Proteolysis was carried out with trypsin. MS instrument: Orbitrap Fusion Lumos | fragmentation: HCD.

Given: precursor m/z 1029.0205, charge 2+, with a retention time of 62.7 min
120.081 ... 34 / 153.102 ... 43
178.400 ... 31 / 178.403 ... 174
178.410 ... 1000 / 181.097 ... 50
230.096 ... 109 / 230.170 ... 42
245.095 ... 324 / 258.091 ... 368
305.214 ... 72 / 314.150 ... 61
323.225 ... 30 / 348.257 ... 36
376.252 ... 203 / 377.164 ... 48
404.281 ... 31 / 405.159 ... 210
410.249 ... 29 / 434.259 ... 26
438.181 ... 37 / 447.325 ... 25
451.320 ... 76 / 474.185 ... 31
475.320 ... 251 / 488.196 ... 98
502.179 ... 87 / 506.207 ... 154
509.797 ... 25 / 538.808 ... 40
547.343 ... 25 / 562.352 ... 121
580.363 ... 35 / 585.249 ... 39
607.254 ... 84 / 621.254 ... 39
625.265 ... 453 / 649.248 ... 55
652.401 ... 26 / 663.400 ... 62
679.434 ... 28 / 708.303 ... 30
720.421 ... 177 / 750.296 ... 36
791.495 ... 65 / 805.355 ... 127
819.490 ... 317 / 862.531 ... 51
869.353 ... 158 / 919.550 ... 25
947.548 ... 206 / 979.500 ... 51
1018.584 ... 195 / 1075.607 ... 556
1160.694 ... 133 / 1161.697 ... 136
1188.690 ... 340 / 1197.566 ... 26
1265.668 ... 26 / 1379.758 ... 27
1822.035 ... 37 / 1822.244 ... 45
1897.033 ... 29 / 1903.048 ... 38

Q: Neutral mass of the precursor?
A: The neutral mass is 2056.026 Da, from (m/z − 1.00728) × 2.

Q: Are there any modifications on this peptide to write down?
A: Yes. Mods: a TMTpro tag on the N-terminus, oxidation on M12 and carbamidomethylation on C14.

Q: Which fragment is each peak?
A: 625.27: y5; 869.35: y7 +PM[+15.9949]; 376.25: b1 +[+304.2071]-A; 475.32: b2 +V; 562.35: b3 +S; 663.40: b4 +T; 720.42: b5 +G; 819.49: b6 +V; 947.55: b7 +Q; 1018.58: b8 +A; 1075.61: b9 +G; 1188.69: b10 +I; 607.25: y5-H2O; 708.30: y6-CH4SO; 805.36: y7-CH4SO; 348.26: a1; 447.33: a2; 791.50: a6; 919.55: a7; 1160.69: a10; 230.10: internal PC[+57.0215]-CO; 245.10: internal PM[+15.9949]; 258.09: internal PC[+57.0215]; 405.16: internal PC[+57.0215]F; 502.18: internal PM[+15.9949]PC[+57.0215]; 506.21: internal PC[+57.0215]FT; 649.25: internal PM[+15.9949]PC[+57.0215]F; 750.30: internal PM[+15.9949]PC[+57.0215]FT; 120.08: Imm-F; 305.21: tag ion; 1161.70: a10 13C

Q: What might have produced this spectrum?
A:
1. [+304.2071]-AVSTGVQAGIPM[+15.9949]PC[+57.0215]FTT - high

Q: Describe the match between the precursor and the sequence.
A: The calculated m/z equals 1029.0220; accordingly, the error equals -1.4 ppm.

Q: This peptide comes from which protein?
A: 6-phosphogluconate dehydrogenase, decarboxylating (PGD, P52209), residues 409 to 425.